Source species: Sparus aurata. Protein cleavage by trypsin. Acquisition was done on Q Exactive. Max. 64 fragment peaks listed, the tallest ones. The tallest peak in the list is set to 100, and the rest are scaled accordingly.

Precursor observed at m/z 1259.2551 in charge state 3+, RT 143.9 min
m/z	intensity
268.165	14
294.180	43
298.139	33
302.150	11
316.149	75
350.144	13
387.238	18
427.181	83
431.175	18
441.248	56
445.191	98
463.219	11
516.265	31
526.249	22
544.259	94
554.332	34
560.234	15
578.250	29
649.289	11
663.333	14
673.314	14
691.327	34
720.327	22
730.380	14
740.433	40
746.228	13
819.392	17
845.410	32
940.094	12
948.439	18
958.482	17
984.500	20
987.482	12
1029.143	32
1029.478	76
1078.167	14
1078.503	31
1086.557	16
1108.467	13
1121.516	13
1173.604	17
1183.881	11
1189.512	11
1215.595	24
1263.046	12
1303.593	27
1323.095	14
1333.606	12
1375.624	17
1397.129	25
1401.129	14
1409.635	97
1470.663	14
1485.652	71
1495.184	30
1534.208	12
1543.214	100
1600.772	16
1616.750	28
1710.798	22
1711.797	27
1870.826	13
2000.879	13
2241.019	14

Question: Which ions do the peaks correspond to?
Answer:
  294.180 y2+ +FK
  441.248 y3+ +F
  554.332 y4+ +I
  740.433 y6+ +SV
  984.500 y8+ +ED
  1485.652 y12+
  1710.798 y14+ +PK
  1870.826 y15+ +C(cam)
  2241.019 y19+
  1303.593 y22++ +HLD
  1409.635 y24++ +PD
  1543.214 y27++ +PGI
  1616.750 y28++ +F
  316.149 b3+ +DIS
  445.191 b4+ +E
  544.259 b5+ +V
  691.327 b6+ +F
  958.482 b9+ +PGI
  1401.129 y24-NH3++
  1534.208 y27-H2O++
  298.139 b3-H2O+
  427.181 b4-H2O+
  526.249 b5-H2O+
  673.314 b6-H2O+
  516.265 a5+
  663.333 a6+
  268.165 int(PGI)
  302.150 int(FPG)
  350.144 int(PDH)
  431.175 int(EDSV)
  463.219 int(SEVF)
  649.289 int(PDHLDA)
  746.228 int(PEC(cam)DED)
  1711.797 y14+ M+1

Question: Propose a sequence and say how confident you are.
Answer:
#1 DISEVFPGIPDHLDAAVEC(cam)PKPEC(cam)DEDSVIFFK | 0.99

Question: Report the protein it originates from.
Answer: Hemopexin (hpxa, A0A671W147), residues 121 to 153; number of other genes with the same peptide: 1.

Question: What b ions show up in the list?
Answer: b3, b4, b5, b6 and b9.

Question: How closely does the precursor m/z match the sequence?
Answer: A theoretical m/z of 1259.2551 puts the error at 0.0 ppm.

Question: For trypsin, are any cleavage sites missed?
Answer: The peptide contains none.